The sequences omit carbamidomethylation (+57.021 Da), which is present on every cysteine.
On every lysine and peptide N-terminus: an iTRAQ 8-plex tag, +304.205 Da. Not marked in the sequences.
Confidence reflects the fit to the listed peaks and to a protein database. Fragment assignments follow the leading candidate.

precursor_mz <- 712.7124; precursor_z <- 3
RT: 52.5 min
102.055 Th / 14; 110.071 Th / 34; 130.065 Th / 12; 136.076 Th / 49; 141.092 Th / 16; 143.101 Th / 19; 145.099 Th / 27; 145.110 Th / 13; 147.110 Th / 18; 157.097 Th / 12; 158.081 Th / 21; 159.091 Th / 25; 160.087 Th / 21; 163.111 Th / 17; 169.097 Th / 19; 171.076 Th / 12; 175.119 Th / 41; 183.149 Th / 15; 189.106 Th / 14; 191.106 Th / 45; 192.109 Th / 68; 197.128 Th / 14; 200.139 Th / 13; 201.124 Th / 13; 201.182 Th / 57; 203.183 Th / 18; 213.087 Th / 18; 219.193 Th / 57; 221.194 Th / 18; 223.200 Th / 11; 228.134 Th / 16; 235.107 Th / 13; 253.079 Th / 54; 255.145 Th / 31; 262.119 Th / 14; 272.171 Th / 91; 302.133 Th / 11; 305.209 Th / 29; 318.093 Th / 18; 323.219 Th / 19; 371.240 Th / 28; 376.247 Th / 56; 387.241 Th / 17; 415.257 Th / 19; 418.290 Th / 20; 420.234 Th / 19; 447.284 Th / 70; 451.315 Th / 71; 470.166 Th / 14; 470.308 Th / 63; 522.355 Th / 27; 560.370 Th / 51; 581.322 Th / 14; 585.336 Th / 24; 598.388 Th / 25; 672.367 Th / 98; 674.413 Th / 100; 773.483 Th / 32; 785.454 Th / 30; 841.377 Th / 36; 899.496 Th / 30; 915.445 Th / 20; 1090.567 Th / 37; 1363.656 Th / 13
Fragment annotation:
  175.119 y1 +R
  272.171 y2 +P
  371.240 y3 +V
  470.308 y4 +V
  585.336 y5 +D
  672.367 y6 +S
  785.454 y7 +I
  899.496 y8 +N
  1363.656 y12
  376.247 b1 +A
  447.284 b2 +A
  560.370 b3 +L
  674.413 b4 +N
  773.483 b5 +V
  1090.567 b8 +SDD
  255.145 y2-NH3
  197.128 int(VP)
  200.139 int(LN-CO)
  201.124 int(IS)
  228.134 int(LN)
  262.119 int(FN)
  302.133 int(VSD)
  318.093 int(SDD)
First choice: AALNVSDDFNISDVVPR (confidence 0.99)
Elemental formula: C86[13C]7H150N25[15N]O31
Precursor mass error: -0.6 ppm
Intensity explained: 46%
Bonds covered: 14 of 16
Protein: DNA topoisomerase 2 (C7M84_004026, A0A3R7MIC9)
Position in protein: 1541-1557
Protein's organism: Penaeus vannamei
Residues the ladder does not order: S6-D8

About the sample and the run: The sample was prepared from Penaeus vannamei. Experimental condition: material: hepatopancreas; treatment: white spot syndrome virus infection; time: 12 h post infection. Protease used: trypsin. The experiment used Q Exactive HF as its mass spectrometer.